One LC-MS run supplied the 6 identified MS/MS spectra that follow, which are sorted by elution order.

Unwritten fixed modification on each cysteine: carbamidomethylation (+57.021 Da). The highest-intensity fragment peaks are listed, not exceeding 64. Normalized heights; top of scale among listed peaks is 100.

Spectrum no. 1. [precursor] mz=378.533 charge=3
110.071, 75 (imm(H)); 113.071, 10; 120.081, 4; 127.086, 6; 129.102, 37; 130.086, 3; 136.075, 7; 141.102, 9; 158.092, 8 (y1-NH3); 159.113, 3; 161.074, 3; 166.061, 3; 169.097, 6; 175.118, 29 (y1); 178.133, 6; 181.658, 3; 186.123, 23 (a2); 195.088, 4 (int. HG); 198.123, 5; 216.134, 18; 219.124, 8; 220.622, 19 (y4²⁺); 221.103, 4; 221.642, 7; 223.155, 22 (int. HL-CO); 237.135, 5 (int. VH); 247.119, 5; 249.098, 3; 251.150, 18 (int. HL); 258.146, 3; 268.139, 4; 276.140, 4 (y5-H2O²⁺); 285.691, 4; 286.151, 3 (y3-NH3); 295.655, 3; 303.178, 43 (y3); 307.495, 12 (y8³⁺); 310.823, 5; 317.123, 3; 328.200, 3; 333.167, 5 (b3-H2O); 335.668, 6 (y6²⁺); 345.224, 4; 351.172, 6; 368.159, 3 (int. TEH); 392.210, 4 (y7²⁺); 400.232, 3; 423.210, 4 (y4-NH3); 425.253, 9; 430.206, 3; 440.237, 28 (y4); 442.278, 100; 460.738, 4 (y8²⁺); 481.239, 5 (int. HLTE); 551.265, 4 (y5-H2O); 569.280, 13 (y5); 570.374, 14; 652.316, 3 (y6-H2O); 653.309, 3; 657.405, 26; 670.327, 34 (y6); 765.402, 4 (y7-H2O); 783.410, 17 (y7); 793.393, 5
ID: NVHLTEHGAR, 99%
Intensity explained: 53% | Cleavages seen: 7 of 9
Probable co-eluting peptide: VSKPGLR/2 at m/z 378.74, with 345.224 y3 | 442.278 y4 | 570.374 y5 | 657.405 y6

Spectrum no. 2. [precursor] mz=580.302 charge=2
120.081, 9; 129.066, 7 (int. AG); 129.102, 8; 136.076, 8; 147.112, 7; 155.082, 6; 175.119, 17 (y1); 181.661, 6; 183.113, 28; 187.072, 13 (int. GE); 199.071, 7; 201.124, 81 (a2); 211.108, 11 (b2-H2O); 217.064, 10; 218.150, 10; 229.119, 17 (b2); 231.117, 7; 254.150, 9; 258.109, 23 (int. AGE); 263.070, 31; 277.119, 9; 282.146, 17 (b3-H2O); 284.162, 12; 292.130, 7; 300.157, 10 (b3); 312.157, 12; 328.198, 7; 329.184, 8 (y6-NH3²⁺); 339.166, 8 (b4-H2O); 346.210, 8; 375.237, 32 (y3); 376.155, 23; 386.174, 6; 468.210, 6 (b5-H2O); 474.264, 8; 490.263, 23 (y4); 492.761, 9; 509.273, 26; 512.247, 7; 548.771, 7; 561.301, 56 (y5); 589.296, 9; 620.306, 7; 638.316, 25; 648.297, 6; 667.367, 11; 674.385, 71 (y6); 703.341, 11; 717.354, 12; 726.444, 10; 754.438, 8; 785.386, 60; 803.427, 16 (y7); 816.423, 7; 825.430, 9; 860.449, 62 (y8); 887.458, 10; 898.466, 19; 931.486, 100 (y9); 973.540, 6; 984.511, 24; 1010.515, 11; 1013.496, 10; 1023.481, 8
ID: EVAGELADSLR, 99%
Intensity explained: 51% | Cleavages seen: 8 of 10
Probable co-eluting peptide: M[+15.9949]DLFEYQAK/2 at m/z 580.77, with 147.112 y1 | 218.150 y2 | 263.070 b2 | 346.210 y3 | 376.155 b3 | 509.273 y4 | 638.316 y5 | 785.386 y6 | 898.466 y7 | 1013.496 y8

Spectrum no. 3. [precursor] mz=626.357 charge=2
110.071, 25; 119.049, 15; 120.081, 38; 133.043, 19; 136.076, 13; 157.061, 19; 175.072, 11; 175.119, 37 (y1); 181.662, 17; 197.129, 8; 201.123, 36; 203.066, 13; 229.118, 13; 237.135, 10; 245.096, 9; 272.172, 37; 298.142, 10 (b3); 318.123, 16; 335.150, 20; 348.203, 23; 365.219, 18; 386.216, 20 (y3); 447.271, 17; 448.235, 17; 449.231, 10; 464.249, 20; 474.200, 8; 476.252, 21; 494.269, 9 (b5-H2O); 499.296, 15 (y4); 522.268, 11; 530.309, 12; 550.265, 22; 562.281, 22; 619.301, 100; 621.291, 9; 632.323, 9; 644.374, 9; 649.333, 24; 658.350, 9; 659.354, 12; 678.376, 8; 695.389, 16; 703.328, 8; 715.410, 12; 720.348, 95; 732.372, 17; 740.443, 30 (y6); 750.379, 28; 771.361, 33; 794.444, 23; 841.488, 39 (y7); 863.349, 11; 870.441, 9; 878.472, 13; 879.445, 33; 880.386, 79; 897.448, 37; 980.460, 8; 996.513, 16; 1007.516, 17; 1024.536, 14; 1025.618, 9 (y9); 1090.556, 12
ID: EPALTLQLPNR, 90%
Intensity explained: 13% | Cleavages seen: 7 of 10
Probable co-eluting peptide: SDPLHVTFVCTGNICR/3 at m/z 625.97, with 203.066 b2 | 335.150 y2 | 448.235 y3 | 550.265 b5 | 562.281 y4 | 619.301 y5 | 649.333 b6 | 720.348 y6 | 750.379 b7 | 897.448 b8 | 996.513 b9

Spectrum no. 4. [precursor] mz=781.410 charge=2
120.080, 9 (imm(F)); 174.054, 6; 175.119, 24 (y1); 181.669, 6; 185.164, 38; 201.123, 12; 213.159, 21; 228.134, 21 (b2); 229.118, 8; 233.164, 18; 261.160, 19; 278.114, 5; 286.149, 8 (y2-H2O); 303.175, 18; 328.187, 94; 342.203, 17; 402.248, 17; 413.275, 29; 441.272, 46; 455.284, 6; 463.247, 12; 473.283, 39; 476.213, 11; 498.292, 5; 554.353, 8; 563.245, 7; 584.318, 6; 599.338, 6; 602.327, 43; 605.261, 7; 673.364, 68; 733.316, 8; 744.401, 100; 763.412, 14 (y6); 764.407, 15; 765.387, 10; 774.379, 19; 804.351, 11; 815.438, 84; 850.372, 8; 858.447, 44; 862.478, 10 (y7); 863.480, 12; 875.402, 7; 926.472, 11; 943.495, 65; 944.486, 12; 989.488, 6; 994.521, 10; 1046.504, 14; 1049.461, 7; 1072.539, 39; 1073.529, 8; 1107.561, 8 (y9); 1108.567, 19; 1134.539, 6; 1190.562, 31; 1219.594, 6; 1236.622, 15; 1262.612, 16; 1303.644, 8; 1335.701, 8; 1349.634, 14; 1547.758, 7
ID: INVQNMVFQAIER, 90%
Intensity explained: 7% | Cleavages seen: 5 of 12

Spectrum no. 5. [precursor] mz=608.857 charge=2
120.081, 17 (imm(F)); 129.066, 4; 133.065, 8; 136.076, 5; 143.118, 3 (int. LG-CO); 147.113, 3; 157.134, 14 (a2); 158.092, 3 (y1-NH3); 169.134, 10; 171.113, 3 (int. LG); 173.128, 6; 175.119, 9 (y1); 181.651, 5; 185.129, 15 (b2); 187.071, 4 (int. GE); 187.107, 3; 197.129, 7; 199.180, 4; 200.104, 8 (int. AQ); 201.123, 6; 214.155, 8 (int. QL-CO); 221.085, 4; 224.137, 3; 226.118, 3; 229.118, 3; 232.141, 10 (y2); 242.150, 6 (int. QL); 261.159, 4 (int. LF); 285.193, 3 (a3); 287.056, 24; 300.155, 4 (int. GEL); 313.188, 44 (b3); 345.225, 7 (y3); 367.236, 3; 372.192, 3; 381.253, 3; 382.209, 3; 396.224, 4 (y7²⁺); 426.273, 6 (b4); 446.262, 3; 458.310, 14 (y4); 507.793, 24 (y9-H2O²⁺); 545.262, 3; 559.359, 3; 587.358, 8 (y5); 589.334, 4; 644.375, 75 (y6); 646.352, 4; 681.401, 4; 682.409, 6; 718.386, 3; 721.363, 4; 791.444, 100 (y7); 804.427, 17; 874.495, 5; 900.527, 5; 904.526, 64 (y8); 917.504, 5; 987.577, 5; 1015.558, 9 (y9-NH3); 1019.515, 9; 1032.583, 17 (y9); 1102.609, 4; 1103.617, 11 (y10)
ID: LAQLFGELLGR, 99%
Intensity explained: 72% | Cleavages seen: 10 of 10

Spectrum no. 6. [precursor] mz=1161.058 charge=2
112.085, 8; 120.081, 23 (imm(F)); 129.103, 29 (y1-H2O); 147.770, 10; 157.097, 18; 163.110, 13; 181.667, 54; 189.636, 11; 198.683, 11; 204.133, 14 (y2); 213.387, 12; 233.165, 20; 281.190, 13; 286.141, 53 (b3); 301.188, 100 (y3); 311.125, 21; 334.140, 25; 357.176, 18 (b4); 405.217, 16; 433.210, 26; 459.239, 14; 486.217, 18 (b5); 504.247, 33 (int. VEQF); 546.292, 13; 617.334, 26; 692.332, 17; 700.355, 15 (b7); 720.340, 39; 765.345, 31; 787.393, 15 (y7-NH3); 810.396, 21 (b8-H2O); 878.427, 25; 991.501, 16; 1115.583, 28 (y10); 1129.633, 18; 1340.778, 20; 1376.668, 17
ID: GDLAELTQCFAPDVEQFVPGK, 90%
Intensity explained: 43% | Cleavages seen: 7 of 20
Probable co-eluting peptide: GVEFIAINTDAQALLMSDADVK/2 at m/z 1161.09, with 157.097 b2 | 433.210 b4 | 546.292 b5 | 617.334 b6 | 765.345 y7 | 878.427 y8 | 1376.668 y13

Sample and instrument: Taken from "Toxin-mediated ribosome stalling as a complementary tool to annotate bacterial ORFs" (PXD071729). The origin of the sample is Mycobacterium tuberculosis H37Rv. The enzyme used for digestion was trypsin. The instrument was Orbitrap Eclipse.